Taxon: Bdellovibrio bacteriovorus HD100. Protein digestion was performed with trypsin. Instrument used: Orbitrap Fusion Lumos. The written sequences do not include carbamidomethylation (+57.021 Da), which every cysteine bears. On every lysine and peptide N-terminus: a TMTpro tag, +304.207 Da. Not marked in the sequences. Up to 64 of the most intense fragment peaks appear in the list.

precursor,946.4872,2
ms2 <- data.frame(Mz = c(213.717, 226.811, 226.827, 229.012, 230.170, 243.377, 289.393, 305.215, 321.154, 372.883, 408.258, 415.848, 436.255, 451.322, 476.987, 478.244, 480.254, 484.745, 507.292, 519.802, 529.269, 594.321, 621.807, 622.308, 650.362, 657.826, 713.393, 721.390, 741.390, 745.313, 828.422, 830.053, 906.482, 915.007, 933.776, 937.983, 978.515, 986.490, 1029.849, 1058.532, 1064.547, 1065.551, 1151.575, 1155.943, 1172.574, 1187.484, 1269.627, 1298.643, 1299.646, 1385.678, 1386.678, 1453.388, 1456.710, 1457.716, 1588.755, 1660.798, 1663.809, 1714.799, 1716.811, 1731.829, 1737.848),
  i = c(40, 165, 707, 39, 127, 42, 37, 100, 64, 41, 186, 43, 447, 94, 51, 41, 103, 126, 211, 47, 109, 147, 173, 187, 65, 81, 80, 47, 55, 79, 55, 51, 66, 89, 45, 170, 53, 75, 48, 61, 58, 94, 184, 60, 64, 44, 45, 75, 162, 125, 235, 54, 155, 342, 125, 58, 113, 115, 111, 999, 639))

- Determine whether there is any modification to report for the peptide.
  No reportable modification.

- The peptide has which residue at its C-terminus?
  Arginine, written R.

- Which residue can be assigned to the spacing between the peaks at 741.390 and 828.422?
  The step is 87.032; serine (S) has residue mass 87.032 and matches it.

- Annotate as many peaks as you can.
    305.215 intact tag
  321.154 y2-NH3
  408.258 a1
  436.255 b1
  480.254 y4
  507.292 b2
  594.321 b3
  650.362 y6
  713.393 a4
  721.390 y7
  741.390 b4
  828.422 b5
  906.482 y9
  986.490 b7
  1064.547 y11
  1151.575 y12
  1298.643 y13
  1385.678 y14
  1456.710 y15

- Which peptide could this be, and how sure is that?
  MASFSSAANAAVAAYR (prob. 0.99)

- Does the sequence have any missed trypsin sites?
  None present.

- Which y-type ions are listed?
  y4, y6, y7, y9, y11, y12, y13, y14 and y15.

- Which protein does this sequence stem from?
  Uncharacterized protein (Bd0524, Q6MQE6), residues 132 to 147; number of other genes with the same peptide: 1.